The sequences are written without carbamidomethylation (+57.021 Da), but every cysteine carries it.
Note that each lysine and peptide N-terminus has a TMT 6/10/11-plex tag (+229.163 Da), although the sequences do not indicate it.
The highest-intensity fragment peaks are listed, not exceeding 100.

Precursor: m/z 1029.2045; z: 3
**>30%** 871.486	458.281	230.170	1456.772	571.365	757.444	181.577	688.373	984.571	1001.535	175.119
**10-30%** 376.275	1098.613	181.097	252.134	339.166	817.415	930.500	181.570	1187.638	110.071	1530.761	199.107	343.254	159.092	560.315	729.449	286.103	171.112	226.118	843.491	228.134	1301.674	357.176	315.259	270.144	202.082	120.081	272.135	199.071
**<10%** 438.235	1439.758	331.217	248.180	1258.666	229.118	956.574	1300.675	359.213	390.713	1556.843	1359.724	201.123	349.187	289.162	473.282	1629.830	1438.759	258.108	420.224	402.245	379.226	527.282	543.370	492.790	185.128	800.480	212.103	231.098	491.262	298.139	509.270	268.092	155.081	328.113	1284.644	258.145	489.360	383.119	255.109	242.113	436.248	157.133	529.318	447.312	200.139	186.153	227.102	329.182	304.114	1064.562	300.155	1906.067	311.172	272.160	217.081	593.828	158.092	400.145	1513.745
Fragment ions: 175.119 = y1 +R, 289.162 = y2 +N, 402.245 = y3 +L, 473.282 = y4 +A, 560.315 = y5 +S, 688.373 = y7 +GA, 817.415 = y8 +E, 930.500 = y9 +I, 1001.535 = y10 +A, 1187.638 = y12 +SV, 1258.666 = y13 +A, 1359.724 = y14 +T, 1456.772 = y15 +P, 343.254 = b1 +L, 458.281 = b2 +D, 571.365 = b3 +L, 757.444 = b4 +W, 871.486 = b5 +N, 984.571 = b6 +L, 1098.613 = b7 +N, 1300.675 = b9 +SD, 1530.761 = b11 +TE, 1629.830 = b12 +V, 158.092 = y1-NH3, 272.135 = y2-NH3, 1438.759 = y15-H2O, 1439.758 = y15-NH3, 1513.745 = b11-NH3, 315.259 = a1, 543.370 = a3, 729.449 = a4, 843.491 = a5, 956.574 = a6, 157.133 = internal AI-CO, 171.112 = internal VA, 181.097 = internal PT-H2O, 185.128 = internal AI, 199.071 = internal DT-H2O, 199.107 = internal PT, 200.139 = internal NL-CO, 201.123 = internal DL-CO, 202.082 = internal NS, 217.081 = internal DT, 228.134 = internal NL, 229.118 = internal DL, 231.098 = internal TE, 252.134 = internal PTA-H2O, 258.108 = internal EGA, 258.145 = internal ASV, 270.144 = internal PTA, 272.160 = internal SAL, 286.103 = internal SDT-H2O, 300.155 = internal IEG, 304.114 = internal SDT, 329.182 = internal ASVA, 357.176 = internal PTAS, 527.282 = internal PTASVA, 159.092 = Imm-W, 230.170 = whole tag, 1301.674 = b9 13C
Matches:
1. LDLWNLNSDTEVPTASVAIEGASALNR - high, 99%
Modified residues: only the fixed ones | Matched intensity: 75% | From protein: Cytoplasmic dynein 1 intermediate chain 1 (Dync1i1, O88485) | Location: 540-566 | Organism: Mus musculus | Observed mass: 3084.592 Da | Stretches of unproven order: S8-D9, T10-E11, S16-V17, G21-A22

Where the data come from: organism=Mus musculus. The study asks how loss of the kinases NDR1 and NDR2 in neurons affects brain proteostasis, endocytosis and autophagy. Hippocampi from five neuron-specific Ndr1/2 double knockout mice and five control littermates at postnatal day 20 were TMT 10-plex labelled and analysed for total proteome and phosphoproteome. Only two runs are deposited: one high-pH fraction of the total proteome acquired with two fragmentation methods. Sample details: strain: C57BL/6J background; material: hippocampus; time: postnatal day 20; extract: total proteome (phospho-enrichment flow-through), high-pH reversed-phase fraction; tmt mix: 5 control and 5 Ndr1/2 double knockout hippocampi; fraction: high-pH fraction 4. The digestion used trypsin. These are HCD spectra acquired on Orbitrap Eclipse.